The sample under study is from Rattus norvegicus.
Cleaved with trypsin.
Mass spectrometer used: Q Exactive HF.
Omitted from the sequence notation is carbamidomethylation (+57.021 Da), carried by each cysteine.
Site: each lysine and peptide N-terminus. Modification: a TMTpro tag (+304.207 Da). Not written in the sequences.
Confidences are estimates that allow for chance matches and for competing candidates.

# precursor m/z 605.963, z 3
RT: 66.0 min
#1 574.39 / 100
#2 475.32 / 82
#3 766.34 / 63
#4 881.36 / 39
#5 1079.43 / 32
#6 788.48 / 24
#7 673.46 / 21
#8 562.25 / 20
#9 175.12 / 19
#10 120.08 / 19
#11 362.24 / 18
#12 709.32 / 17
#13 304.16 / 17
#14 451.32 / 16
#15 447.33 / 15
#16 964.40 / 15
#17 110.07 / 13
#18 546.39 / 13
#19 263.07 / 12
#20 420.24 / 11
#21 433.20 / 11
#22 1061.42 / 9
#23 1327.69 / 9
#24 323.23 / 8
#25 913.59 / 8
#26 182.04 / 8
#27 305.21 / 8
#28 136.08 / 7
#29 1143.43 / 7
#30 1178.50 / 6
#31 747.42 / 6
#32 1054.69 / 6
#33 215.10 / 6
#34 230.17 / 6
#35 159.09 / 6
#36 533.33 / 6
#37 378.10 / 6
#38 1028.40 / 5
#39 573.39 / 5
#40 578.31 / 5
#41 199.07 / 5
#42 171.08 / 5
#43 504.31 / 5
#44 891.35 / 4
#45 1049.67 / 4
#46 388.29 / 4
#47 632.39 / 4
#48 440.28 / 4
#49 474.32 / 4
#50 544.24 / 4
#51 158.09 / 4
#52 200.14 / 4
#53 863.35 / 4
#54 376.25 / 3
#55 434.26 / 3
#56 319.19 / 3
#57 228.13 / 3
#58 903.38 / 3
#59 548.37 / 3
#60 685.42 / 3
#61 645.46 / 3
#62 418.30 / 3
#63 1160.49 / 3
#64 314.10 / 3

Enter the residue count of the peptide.
Its length is 13 residues.

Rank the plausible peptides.
GLVVDM[Oxidation]DGFEEER, probability 0.99

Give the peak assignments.
175.12 [y(1) +R], 304.16 [y(2) +E], 433.20 [y(3) +E], 562.25 [y(4) +E], 709.32 [y(5) +F], 766.34 [y(6) +G], 881.36 [y(7) +D], 1028.40 [y(8) +M[Oxidation]], 1143.43 [y(9) +D], 362.24 [b(1) +G], 475.32 [b(2) +L], 574.39 [b(3) +V], 673.46 [b(4) +V], 788.48 [b(5) +D], 158.09 [y(1)-NH3], 544.24 [y(4)-H2O], 863.35 [y(7)-H2O], 964.40 [y(8)-CH4SO], 1079.43 [y(9)-CH4SO], 1178.50 [y(10)-CH4SO], 447.33 [a(2)], 546.39 [a(3)], 645.46 [a(4)], 215.10 [int(VD)], 263.07 [int(DM[Oxidation])], 378.10 [int(DM[Oxidation]D)], 120.08 [imm(F)], 305.21 [tag ion]

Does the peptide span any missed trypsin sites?
Zero missed sites.

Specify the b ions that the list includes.
b1, b2, b3, b4 and b5.